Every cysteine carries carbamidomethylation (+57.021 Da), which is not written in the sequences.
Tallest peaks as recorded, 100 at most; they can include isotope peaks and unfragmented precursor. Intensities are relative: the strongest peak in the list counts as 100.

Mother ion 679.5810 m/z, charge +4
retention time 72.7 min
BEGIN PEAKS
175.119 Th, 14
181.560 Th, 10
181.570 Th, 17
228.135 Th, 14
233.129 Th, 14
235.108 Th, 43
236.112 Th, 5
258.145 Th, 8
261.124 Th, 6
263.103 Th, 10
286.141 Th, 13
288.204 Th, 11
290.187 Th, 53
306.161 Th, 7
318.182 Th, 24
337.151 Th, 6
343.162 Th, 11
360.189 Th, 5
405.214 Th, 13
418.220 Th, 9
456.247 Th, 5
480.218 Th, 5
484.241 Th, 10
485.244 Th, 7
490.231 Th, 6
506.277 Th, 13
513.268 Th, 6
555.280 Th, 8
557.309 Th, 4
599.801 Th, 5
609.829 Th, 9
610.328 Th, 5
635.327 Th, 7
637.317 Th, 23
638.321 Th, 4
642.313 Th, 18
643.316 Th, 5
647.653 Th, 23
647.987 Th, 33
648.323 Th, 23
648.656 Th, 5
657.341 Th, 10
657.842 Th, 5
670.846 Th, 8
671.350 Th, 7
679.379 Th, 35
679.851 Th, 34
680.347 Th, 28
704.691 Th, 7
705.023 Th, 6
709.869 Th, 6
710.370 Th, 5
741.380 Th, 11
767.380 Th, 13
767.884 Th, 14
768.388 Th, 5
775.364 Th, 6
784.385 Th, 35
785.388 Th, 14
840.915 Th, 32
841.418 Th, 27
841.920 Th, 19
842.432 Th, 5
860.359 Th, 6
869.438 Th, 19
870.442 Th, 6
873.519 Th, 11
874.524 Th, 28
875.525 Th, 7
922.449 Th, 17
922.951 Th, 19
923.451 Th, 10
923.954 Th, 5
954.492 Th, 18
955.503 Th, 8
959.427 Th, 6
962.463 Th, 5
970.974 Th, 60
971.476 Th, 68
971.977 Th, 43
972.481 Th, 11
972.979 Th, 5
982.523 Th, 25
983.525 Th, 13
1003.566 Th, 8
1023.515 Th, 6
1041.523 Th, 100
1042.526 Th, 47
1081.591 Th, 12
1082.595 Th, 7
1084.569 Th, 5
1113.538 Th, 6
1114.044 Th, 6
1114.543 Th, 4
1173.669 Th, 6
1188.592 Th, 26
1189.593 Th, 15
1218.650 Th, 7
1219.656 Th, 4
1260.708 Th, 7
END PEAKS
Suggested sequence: DFGK(+42.01)DK(+42.01)PYFDAEHVIQVSHGWR 0.90
Chemical formula: C125H175N33O36; Monoisotopic mass: 2714.2877 Da; Precursor mass error: +2.6 ppm; Share of listed intensity explained: 48%; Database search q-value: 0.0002; Protein: Glycerol-1-phosphate phosphohydrolase 2 (GPP2, P40106); Residues: 36-57; Neutral mass: 2714.295 Da; Residues whose order the peaks leave open: D1-F2, D5-K6, A11-E12, G20-W21
What each peak is: 175.119: y1 | 418.220: y3 | 555.280: y4 | 642.313: y5 | 741.380: y6 | 869.438: y7 | 982.523: y8 | 1081.591: y9 | 1218.650: y10 | 609.829: y10(2+) | 709.869: y12(2+) | 767.380: y13(2+) | 840.915: y14(2+) | 922.449: y15(2+) | 970.974: y16(2+) | 647.653: y16(3+) | 1113.538: y18(2+) | 599.801: y19(4+) | 263.103: b2 | 490.231: b4 | 775.364: b6 | 962.463: y16-17(2+) | 235.108: a2 | 343.162: int(GK(+42.01)D) | 456.247: int(K(+42.01)DK(+42.01)) | 513.268: int(GK(+42.01)DK(+42.01)) | 236.112: a2 13C | 610.328: y10(2+) 13C | 643.316: y5 13C | 647.987: y16(3+) 13C | 648.323: y16(3+) 13C2 | 648.656: y16(3+) 13C3 | 710.370: y12(2+) 13C | 767.884: y13(2+) 13C | 768.388: y13(2+) 13C2 | 841.418: y14(2+) 13C | 841.920: y14(2+) 13C2 | 870.442: y7 13C | 922.951: y15(2+) 13C | 923.451: y15(2+) 13C2 | 923.954: y15(2+) 13C3 | 971.476: y16(2+) 13C | 971.977: y16(2+) 13C2 | 972.481: y16(2+) 13C3 | 983.525: y8 13C | 1082.595: y9 13C | 1114.044: y18(2+) 13C | 1114.543: y18(2+) 13C2 | 1219.656: y10 13C

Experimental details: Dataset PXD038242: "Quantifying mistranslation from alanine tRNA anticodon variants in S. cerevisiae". Sample species: Saccharomyces cerevisiae. Conditions of this sample: material: cells; medium: medium lacking leucine and uracil. The proteins were cleaved with trypsin. Recorded with HCD fragmentation (instrument: Orbitrap Eclipse).